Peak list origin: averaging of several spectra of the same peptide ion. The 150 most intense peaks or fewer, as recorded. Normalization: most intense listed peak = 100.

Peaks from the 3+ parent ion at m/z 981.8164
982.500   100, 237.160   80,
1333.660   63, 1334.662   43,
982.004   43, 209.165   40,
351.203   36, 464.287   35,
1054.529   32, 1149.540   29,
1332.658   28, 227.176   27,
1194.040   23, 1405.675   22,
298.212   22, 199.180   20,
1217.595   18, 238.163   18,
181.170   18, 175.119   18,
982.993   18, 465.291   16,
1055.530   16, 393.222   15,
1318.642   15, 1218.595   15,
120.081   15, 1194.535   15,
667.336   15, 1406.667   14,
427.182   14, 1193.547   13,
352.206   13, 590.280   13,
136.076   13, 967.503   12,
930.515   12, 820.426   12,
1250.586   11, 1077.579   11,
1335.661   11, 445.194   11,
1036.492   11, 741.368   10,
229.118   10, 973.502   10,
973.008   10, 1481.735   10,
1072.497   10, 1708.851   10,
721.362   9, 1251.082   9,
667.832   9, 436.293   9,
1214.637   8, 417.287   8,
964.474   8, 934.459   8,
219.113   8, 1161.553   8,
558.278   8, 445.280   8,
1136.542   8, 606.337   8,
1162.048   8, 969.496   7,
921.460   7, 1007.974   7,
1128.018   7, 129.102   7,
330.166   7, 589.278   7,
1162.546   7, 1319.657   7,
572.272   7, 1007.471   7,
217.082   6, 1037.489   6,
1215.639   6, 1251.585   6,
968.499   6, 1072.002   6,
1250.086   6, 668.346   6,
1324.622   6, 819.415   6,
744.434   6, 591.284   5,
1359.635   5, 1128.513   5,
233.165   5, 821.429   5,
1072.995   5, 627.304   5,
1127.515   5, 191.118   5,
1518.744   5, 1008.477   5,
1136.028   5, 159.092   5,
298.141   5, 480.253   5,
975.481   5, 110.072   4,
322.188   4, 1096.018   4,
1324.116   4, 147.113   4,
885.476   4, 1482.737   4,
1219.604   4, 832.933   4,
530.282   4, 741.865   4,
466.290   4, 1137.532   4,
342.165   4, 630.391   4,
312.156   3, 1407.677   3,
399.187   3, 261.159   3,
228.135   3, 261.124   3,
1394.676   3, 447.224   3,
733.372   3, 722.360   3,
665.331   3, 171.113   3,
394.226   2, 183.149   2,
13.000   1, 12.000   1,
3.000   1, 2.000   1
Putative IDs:
  LLAFLDQEM[+15.9949]SDSLSYHFWNSGVVIR (confidence 99%)
Mods: oxidation on M9
Molecular formula: C134H199N33O40S
Species: Escherichia coli
Explained peaks: 175.119 is y1 | 630.391 is y6 | 744.434 is y7 | 1077.579 is y9 | 1214.637 is y10 | 832.933 is y14++ | 1072.002 is y18++ | 1136.028 is y19++ | 1193.547 is y20++ | 1250.086 is y21++ | 227.176 is b2 | 298.212 is b3 | 445.280 is b4 | 1007.471 is b17++ | 1127.515 is y19-NH3++ | 1161.553 is y20-CH4SO++ | 209.165 is b2-H2O | 199.180 is a2 | 417.287 is a4 | 447.224 is int AFLD | 110.072 is imm H | 120.081 is imm F | 136.076 is imm Y | 159.092 is imm W | 1007.974 is b17++ isotope | 1008.477 is b17++ 2nd isotope | 1072.497 is y18++ isotope | 1072.995 is y18++ 2nd isotope | 1128.018 is y19-NH3++ isotope | 1128.513 is y19-NH3++ 2nd isotope | 1136.542 is y19++ isotope | 1162.048 is y20-CH4SO++ isotope | 1162.546 is y20-CH4SO++ 2nd isotope | 1194.040 is y20++ isotope | 1194.535 is y20++ 2nd isotope | 1215.639 is y10 isotope | 1250.586 is y21++ isotope | 1251.082 is y21++ 2nd isotope | 1251.585 is y21++ 3rd isotope

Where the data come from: The sample is from Escherichia coli. These are HCD spectra.